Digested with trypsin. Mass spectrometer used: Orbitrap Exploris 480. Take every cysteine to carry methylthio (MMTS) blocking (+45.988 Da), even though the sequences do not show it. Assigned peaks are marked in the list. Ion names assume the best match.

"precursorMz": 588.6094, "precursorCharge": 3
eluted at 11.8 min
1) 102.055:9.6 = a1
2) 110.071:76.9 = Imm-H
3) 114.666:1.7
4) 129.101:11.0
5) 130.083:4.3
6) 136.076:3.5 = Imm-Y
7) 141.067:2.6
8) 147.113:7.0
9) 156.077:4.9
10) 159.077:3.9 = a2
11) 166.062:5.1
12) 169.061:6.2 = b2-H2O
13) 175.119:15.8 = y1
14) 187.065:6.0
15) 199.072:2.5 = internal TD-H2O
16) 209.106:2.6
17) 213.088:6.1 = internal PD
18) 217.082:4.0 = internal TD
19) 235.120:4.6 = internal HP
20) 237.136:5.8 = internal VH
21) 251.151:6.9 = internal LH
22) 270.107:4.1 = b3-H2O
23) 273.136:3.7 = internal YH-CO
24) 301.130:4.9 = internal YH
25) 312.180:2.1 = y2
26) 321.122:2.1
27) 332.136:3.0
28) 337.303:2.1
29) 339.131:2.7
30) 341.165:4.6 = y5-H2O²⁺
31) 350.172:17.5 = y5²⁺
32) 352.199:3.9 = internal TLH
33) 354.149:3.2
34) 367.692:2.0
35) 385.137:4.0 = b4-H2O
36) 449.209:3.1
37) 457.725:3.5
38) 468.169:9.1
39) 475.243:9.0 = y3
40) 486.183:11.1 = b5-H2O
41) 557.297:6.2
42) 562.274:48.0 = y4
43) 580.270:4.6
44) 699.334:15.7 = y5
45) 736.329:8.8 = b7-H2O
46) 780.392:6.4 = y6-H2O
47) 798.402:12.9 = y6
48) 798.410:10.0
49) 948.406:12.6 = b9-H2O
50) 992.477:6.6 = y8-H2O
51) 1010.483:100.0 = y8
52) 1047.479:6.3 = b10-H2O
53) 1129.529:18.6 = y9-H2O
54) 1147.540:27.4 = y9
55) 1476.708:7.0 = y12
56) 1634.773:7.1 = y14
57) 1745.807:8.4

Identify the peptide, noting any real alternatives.
* EGTDTLHPDVHSYHR: 0.99

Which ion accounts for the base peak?
The ion y8 accounts for m/z 1010.483: the last 8 residues (PDVHSYHR), charge 1+.